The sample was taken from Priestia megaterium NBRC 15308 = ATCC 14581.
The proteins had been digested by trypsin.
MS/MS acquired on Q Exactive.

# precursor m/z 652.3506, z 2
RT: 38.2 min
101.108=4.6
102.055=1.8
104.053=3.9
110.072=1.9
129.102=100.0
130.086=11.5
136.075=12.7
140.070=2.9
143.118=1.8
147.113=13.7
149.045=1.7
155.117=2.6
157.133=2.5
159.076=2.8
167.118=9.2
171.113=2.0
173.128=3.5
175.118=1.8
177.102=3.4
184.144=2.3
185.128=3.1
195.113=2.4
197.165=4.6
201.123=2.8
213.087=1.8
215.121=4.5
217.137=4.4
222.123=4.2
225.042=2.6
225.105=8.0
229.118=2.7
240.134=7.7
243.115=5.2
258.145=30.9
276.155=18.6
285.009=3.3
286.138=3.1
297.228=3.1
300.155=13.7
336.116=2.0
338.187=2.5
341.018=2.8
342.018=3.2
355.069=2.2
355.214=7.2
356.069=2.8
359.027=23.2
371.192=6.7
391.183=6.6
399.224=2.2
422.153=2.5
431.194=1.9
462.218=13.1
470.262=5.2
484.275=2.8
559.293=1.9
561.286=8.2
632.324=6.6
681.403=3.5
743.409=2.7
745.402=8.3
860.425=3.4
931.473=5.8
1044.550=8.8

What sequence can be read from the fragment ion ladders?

In neutral form, the 2+ precursor at m/z 652.3506 has a mass of 1302.687 Da.

y ladder, read from the C-terminal end, beginning with water plus a proton (19.018):
y1 147.113: +128.095 = K
y2 276.155: +129.042 = E
y3 391.183: +115.028 = D
y4 462.218: +71.035 = A
y5 561.286: +99.068 = V
y6 632.324: +71.038 = A
y7 745.402: +113.078 = L/I
y8 860.425: +115.023 = D
y9 931.473: +71.048 = A
y10 1044.550: +113.077 = L/I
What remains between the final y ion and the whole peptide (MH+)? 259.14 = possibly K + M (order not shown)

b series, read from the N-terminus, beginning at a proton (1.007):
b(n) 559.293: +558.286 = an unread stretch
b(n) 743.409: +184.116 = possibly A + L/I (order not shown)

These singly charged ions give only part of the sequence: [259.14]LADLAVADEK. I and L are not distinguished.

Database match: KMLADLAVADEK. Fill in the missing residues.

- KM: calculated 259.135, observed 259.14
Its calculated mass is 1302.685 Da, and the precursor gives 1302.687.

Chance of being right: 99%
Annotation:
101.108,a1
102.055,imm(E)
104.053,imm(M)
129.102,y1-H2O
130.086,y1-NH3
147.113,y1
243.115,b2-NH3
258.145,y2-H2O
276.155,y2
286.138,int(VAD)
300.155,int(LAD)
355.214,b3-H2O
371.192,int(ADLA)
391.183,y3
399.224,int(DLAV)
431.194,int(MLAD)
462.218,y4
559.293,b5
561.286,y5
632.324,y6
743.409,b7
745.402,y7
860.425,y8
931.473,y9
1044.550,y10